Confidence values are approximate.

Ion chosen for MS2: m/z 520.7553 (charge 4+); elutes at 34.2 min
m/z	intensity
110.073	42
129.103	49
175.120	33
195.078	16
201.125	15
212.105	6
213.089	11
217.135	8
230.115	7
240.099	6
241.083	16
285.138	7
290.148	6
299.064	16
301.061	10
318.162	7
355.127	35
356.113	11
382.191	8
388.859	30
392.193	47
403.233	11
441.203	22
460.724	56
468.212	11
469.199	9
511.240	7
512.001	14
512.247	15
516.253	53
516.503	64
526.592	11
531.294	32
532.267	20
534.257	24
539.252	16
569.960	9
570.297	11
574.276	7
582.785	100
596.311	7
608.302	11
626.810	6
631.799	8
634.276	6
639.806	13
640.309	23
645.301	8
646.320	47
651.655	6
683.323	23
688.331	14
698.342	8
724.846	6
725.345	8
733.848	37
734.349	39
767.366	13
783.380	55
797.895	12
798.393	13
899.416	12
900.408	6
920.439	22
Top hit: QEDIKTSNPFHHDQLDR (0.99)
Elemental formula: C88H134N28O31 | Matched intensity: 78% | Protein's organism: Homo sapiens | Measured neutral mass: 2078.992 Da
Fragment annotation: y1 (175.12), y2 (290.15), y3 (403.23), y4 (531.29), y5 (646.32), y6 (783.38), y6^2 (392.19), y7 (920.44), y7^2 (460.72), y8^2 (534.26), y9^2 (582.79), y9^3 (388.86), y10^2 (639.81), y11^2 (683.32), y12^2 (733.85), y13^2 (797.90), y13^3 (532.27), y14^3 (569.96), y15^3 (608.30), y9-17^2 (574.28), y12-18^2 (724.85), b2-18 (240.10), b2-17 (241.08), b3-18 (355.13), b3-17 (356.11), b4-18 (468.21), b4-17 (469.20), b5-18 (596.31), b6-17 (698.34), b8-17 (899.42), b11-18^2 (640.31), a2 (230.12), precursor-18^4 (516.25), precursor-17^4 (516.50), internal-NP (212.11), internal-FH (285.14), internal-PFH (382.19), internal-PFHHD (634.28), immonium H (110.07), y14^3 13C (570.30), y12-18^2 13C (725.35), y12^2 13C (734.35), y13^2 13C (798.39)

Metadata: The sample comes from Homo sapiens. The peptides result from digestion with trypsin. Fragmentation was done with HCD.